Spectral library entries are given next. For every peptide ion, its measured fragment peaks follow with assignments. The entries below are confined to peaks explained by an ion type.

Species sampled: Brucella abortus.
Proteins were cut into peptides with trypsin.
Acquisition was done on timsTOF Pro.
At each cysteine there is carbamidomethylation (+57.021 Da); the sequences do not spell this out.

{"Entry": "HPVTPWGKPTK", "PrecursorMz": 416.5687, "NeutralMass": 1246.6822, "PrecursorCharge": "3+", "peak_list": {"235.120": [62, "b2"], "316.176": [50, "b3-H2O"], "327.205": [18, "y3-H2O"], "345.212": [100, "y3"], "372.203": [18, "WGK internal"], "435.236": [55, "b4"], "530.334": [35, "y5"], "532.284": [16, "b5"], "716.410": [35, "y6"], "718.361": [13, "b6"], "813.455": [17, "y7"]}}
Certainty: 99%

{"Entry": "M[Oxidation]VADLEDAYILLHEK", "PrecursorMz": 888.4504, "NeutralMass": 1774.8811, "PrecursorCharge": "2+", "peak_list": {"219.118": [26, "a2"], "247.109": [7, "b2"], "254.152": [8, "b3-CH4SO"], "318.148": [41, "b3"], "369.177": [9, "b4-CH4SO"], "413.215": [41, "y3"], "433.174": [44, "b4"], "508.281": [5, "y4-H2O"], "526.302": [31, "y4"], "546.260": [14, "b5"], "639.379": [16, "y5"], "675.302": [6, "b6"], "752.462": [40, "y6"], "790.325": [15, "b7"], "861.354": [6, "b8"], "915.532": [20, "y7"], "986.565": [19, "y8"], "1101.584": [13, "y9"], "1230.638": [5, "y10"], "1231.637": [7, "y10 isotope"], "1343.700": [5, "y11"], "1458.755": [8, "y12"], "1775.893": [100, "precursor"]}}
Certainty: 99%

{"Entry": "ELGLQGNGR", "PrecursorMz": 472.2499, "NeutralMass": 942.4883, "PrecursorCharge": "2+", "peak_list": {"300.155": [11, "b3"], "346.183": [13, "y3"], "403.202": [39, "y4"], "514.239": [64, "y5-NH3"], "531.263": [100, "y5"], "644.345": [11, "y6"], "701.366": [57, "y7"]}}
Certainty: 99%

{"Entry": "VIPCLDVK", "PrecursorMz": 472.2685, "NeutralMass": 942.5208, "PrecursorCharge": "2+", "peak_list": {"246.182": [13, "y2"], "258.088": [3, "PC internal"], "366.191": [13, "y6 2+"], "389.150": [8, "CLD internal"], "474.291": [3, "y4"], "486.204": [42, "PCLD internal"], "634.324": [21, "y5"], "731.375": [100, "y6"]}}
Certainty: 95%

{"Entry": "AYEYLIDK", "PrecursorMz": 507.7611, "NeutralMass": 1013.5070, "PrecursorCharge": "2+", "peak_list": {"262.142": [23, "y2"], "265.116": [31, "YE-CO internal"], "293.111": [25, "YE internal"], "342.204": [18, "LID internal"], "364.148": [22, "b3"], "375.223": [47, "y3"], "406.196": [13, "EYL internal"], "488.307": [16, "y4"], "499.242": [9, "precursor-NH3 2+"], "651.371": [60, "y5"], "762.406": [37, "y6-H2O"], "780.409": [100, "y6"], "943.484": [37, "y7"]}}
Certainty: 99%

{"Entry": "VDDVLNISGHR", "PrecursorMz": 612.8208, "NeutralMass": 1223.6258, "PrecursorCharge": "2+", "peak_list": {"330.129": [56, "b3"], "369.199": [7, "y3"], "401.206": [18, "a4"], "429.197": [24, "b4"], "442.231": [5, "DVLN internal"], "443.217": [11, "DDVL internal"], "448.258": [9, "y8 2+"], "456.235": [49, "y4"], "542.284": [6, "b5"], "563.291": [9, "y10 2+"], "569.317": [28, "y5"], "639.298": [7, "b6-NH3"], "683.359": [100, "y6"], "796.444": [61, "y7"], "895.508": [16, "y8"], "1010.542": [15, "y9"]}}
Certainty: 99%